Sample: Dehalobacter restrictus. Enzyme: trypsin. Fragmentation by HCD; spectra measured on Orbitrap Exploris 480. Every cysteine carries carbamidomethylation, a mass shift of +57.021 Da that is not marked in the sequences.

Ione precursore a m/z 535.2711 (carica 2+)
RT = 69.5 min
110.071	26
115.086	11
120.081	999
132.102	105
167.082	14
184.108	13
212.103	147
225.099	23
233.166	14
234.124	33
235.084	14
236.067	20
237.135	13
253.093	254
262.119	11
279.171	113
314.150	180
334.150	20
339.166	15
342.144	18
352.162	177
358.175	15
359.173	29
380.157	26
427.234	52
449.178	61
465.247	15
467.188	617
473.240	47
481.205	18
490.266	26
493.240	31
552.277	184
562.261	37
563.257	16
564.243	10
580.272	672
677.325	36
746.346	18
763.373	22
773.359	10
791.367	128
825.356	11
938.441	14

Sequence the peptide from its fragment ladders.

The precursor m/z of 535.2711 at charge 2+ translates to a neutral mass of 1068.528 Da.

We read the y series from the C-terminus, starting from water plus a proton (19.018):
y1 132.102: +113.084 = L/I
y2 279.171: +147.069 = F
y4 490.266: +211.095 = a gap that could be N + P
Step from the final y ion to the whole peptide (MH+): 579.27 = a gap, left open

b fragments, read from the N-terminus, starting with one proton (1.007):
b2 253.093: +252.086 = a gap that could be D + H
b3 352.162: +99.069 = V
b4 467.188: +115.026 = D
b5 580.272: +113.084 = L/I
b6 677.325: +97.053 = P
b7 791.367: +114.042 = N
b8 938.441: +147.074 = F
From the last b ion to the whole peptide (MH+ - H2O): 113.08 = L/I

Putting the steps together: [gap 252.086]VDLPNFL. This is not a full sequence. Leu and Ile weigh the same, so both are written L.

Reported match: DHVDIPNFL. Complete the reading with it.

The gap of 252.086 is DH, calculated 252.086.
The whole peptide comes to 1068.524 Da, against 1068.528 measured.

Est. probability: 99%
Annotated peaks: 132.10 y1 +L; 279.17 y2 +F; 490.27 y4 +PN; 253.09 b2 +DH; 352.16 b3 +V; 467.19 b4 +D; 580.27 b5 +I; 677.33 b6 +P; 339.17 b6^2; 791.37 b7 +N; 938.44 b8 +F; 473.24 y4-17; 235.08 b2-18; 334.15 b3-18; 449.18 b4-18; 562.26 b5-18; 773.36 b7-18; 225.10 a2; 552.28 a5; 763.37 a7; 184.11 int(PN-28); 212.10 int(PN); 234.12 int(NF-28); 237.14 int(HV); 262.12 int(NF); 359.17 int(PNF); 465.25 int(HVDI); 110.07 imm(H); 120.08 imm(F)